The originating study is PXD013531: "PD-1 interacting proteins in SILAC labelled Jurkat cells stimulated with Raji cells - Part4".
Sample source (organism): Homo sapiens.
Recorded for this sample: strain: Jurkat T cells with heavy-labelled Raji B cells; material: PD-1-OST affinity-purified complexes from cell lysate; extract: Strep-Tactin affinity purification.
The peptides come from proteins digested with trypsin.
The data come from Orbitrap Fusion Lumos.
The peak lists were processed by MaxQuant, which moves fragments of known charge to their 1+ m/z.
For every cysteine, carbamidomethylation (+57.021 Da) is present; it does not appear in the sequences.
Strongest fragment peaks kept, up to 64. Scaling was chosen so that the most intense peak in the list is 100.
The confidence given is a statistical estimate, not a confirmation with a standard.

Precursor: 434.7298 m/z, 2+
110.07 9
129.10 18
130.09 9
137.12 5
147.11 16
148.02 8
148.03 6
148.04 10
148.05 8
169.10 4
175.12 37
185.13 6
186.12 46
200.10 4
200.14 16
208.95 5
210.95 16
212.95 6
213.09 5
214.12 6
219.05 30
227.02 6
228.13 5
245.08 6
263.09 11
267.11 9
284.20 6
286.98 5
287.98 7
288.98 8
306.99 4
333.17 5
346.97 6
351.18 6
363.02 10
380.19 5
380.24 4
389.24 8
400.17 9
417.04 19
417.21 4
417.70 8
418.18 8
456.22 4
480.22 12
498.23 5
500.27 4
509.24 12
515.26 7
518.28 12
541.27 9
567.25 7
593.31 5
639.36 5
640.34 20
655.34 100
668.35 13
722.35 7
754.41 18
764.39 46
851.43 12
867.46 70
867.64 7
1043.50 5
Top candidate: NVHELEK 0.99
Monoisotopic mass: 867.4450 Da
Precursor mass error: +0.0 ppm
Share of listed intensity explained: 37%
Bonds covered: 6 of 6
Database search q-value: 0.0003
Peaks accounted for:
110.07 9 H immonium
129.10 18 y1-H2O
130.09 9 y1-NH3
137.12 5 unassigned
147.11 16 y1
148.02 8 unassigned
148.03 6 unassigned
148.04 10 unassigned
148.05 8 unassigned
169.10 4 unassigned
175.12 37 unassigned
185.13 6 unassigned
186.12 46 a2
200.10 4 unassigned
200.14 16 unassigned
208.95 5 unassigned
210.95 16 unassigned
212.95 6 unassigned
213.09 5 unassigned
214.12 6 b2
219.05 30 unassigned
227.02 6 unassigned
228.13 5 unassigned
245.08 6 unassigned
263.09 11 unassigned
267.11 9 unassigned
284.20 6 unassigned
286.98 5 unassigned
287.98 7 unassigned
288.98 8 unassigned
306.99 4 unassigned
333.17 5 b3-H2O
346.97 6 unassigned
351.18 6 b3
363.02 10 unassigned
380.19 5 int. HEL
380.24 4 unassigned
389.24 8 y3
400.17 9 unassigned
417.04 19 unassigned
417.21 4 unassigned
417.70 8 unassigned
418.18 8 unassigned
456.22 4 unassigned
480.22 12 b4
498.23 5 unassigned
500.27 4 y4-H2O
509.24 12 int. HELE
515.26 7 unassigned
518.28 12 y4
541.27 9 unassigned
567.25 7 unassigned
593.31 5 b5
639.36 5 unassigned
640.34 20 unassigned
655.34 100 y5
668.35 13 unassigned
722.35 7 b6
754.41 18 y6
764.39 46 unassigned
851.43 12 unassigned
867.46 70 unassigned
867.64 7 unassigned
1043.50 5 unassigned